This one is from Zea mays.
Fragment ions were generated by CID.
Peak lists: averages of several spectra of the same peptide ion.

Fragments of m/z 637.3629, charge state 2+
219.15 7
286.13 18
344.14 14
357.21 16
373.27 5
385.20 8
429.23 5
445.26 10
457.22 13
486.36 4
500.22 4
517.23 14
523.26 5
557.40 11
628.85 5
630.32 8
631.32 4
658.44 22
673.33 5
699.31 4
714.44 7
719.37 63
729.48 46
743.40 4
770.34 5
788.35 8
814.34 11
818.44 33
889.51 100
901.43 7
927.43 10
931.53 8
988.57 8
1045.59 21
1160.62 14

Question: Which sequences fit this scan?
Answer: LDGVC[Carbamidomethyl]ATAILLK
Match probability: 99%

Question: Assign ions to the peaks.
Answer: y4 at 486.36, y5 at 557.40, y6 at 658.44, y7 at 729.48, y8 at 889.51, y8^2+ at 445.26, y9 at 988.57, y10 at 1045.59, y11 at 1160.62, b3 at 286.13, b4 at 385.20, b8 at 788.35, b9 at 901.43, b7-H2O at 699.31, b8-H2O at 770.34, a4 at 357.21, precursor-NH3^2+ at 628.85

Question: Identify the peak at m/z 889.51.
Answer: Ion: y8. m/z: 889.51. Corresponds to the last 8 residues (CATAILLK), charge 1+.

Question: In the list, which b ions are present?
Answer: b3, b4, b8 and b9.

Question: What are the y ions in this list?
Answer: y4, y5, y6, y7, y8, y9, y10 and y11.